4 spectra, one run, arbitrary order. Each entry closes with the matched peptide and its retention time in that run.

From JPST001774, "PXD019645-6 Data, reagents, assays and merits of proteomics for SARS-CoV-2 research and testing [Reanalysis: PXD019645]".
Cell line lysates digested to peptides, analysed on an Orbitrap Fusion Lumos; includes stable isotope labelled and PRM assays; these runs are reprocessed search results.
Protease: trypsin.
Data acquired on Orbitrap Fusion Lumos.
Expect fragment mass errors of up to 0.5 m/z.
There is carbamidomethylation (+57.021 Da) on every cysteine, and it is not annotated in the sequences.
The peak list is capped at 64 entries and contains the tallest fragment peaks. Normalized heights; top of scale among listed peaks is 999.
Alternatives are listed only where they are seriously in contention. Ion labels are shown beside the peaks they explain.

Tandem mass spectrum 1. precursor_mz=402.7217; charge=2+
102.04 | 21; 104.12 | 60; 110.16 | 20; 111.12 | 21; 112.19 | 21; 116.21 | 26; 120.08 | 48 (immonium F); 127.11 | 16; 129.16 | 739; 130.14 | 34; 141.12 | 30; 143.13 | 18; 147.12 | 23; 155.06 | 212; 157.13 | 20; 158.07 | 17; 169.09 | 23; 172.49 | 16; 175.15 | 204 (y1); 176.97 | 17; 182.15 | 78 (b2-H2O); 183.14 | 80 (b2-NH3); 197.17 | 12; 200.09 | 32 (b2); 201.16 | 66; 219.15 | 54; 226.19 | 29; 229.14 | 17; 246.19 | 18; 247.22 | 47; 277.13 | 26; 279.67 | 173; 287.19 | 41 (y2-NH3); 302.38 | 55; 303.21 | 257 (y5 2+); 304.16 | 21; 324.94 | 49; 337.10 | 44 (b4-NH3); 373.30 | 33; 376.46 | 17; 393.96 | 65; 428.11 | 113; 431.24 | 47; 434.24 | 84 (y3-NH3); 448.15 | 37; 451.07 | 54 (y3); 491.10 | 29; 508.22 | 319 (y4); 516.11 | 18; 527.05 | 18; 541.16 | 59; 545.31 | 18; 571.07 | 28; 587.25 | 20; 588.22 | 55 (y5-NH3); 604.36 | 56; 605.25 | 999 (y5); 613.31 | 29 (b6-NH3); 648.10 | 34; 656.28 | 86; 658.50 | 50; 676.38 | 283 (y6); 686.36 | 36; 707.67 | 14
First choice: KAPGFER
ID confidence: 0.99
tR = 3.2 min

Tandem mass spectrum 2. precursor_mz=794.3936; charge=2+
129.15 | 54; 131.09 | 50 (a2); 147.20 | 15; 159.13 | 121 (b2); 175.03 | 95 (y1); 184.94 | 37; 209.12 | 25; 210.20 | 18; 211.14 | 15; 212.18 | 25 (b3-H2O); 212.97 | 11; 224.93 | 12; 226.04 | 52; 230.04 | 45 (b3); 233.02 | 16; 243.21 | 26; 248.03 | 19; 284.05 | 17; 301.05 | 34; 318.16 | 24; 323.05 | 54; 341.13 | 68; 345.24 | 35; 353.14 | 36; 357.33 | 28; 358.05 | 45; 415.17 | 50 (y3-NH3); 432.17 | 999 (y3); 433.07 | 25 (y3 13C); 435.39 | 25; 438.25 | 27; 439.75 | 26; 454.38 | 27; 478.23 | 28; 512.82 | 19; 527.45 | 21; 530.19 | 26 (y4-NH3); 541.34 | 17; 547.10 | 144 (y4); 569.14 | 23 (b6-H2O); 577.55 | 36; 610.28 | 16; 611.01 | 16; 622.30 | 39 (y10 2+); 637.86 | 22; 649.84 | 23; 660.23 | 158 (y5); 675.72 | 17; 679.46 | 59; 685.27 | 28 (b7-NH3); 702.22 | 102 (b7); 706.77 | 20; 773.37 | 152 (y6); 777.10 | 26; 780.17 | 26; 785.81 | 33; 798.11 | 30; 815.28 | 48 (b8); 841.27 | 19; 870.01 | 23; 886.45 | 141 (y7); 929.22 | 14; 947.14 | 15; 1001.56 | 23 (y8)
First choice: SAADNKDLILDPCR
ID confidence: 0.99
tR = 8.2 min

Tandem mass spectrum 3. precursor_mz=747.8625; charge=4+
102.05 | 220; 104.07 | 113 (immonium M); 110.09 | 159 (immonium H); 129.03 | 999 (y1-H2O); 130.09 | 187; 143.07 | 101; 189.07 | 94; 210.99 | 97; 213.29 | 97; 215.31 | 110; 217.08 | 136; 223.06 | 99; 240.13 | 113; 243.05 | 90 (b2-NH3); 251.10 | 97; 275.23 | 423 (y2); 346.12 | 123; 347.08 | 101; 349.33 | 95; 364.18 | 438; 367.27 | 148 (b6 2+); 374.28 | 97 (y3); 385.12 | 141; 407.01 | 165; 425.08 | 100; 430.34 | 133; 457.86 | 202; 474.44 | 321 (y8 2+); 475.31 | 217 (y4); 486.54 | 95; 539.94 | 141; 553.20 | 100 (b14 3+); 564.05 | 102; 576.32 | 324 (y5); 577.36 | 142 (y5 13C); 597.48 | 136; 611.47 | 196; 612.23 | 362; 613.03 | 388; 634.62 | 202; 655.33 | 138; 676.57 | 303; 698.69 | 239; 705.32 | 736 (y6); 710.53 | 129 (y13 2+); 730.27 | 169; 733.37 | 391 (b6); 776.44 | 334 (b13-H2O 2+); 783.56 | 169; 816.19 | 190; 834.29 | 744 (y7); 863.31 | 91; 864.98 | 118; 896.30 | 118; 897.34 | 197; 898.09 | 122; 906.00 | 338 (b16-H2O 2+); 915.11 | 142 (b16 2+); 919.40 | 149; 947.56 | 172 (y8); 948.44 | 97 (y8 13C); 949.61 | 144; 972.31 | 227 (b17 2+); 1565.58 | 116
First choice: MKSEEQPMDLENHSTANVLEETTVKK
ID confidence: 0.99
tR = 7.9 min

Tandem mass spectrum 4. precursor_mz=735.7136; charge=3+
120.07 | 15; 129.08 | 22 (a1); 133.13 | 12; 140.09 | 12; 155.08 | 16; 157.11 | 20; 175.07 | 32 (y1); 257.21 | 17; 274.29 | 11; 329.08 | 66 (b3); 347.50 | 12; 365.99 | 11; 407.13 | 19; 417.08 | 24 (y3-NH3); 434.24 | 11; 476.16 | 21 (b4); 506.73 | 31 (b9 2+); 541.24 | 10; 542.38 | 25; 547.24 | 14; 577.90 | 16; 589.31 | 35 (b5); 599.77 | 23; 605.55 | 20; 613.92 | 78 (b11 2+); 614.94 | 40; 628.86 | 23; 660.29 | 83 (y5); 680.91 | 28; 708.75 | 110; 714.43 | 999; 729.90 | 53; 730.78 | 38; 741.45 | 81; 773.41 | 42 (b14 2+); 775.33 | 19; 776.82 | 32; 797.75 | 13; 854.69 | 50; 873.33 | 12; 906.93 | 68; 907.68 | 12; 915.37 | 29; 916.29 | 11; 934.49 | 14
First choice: RGDFIPGLRVDGM(+15.99)DILCVR
ID confidence: 0.99
tR = 12.5 min